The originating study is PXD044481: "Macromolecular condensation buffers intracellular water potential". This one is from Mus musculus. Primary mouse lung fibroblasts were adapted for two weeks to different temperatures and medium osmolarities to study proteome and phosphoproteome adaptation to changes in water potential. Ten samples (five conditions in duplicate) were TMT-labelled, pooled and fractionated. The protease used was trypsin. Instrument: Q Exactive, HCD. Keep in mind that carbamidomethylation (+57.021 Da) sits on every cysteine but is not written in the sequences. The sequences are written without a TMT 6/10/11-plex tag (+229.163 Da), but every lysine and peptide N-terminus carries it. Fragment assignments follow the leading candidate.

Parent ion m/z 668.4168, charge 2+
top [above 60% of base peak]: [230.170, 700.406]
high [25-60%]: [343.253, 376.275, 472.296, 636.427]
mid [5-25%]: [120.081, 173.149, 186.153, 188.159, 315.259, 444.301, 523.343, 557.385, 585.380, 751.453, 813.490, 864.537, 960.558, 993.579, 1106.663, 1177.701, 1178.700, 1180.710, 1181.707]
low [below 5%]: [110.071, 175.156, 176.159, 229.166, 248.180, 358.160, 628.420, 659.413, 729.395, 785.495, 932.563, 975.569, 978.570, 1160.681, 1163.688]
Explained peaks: 230.170 [cleaved tag], 700.406 [b4], 472.296 [b2], 636.427 [y3], 376.275 [y1], 343.253 [b1], 523.343 [y2], 315.259 [a1], 813.490 [b5], 751.453 [y4], 993.579 [y6], 864.537 [y5], 585.380 [b3], 444.301 [a2], 960.558 [b6], 120.081 [immonium F], 557.385 [a3], 932.563 [a6], 975.569 [y6-H2O], 358.160 [EID internal], 785.495 [a5], 659.413 [p-H2O²⁺]
Interpretation: LEIDLFK
Conf.: firm, 99%
Modified residues: only the fixed ones
Mass error: -1.9 ppm
Intensity explained: 80%
Observed mass: 1334.819 Da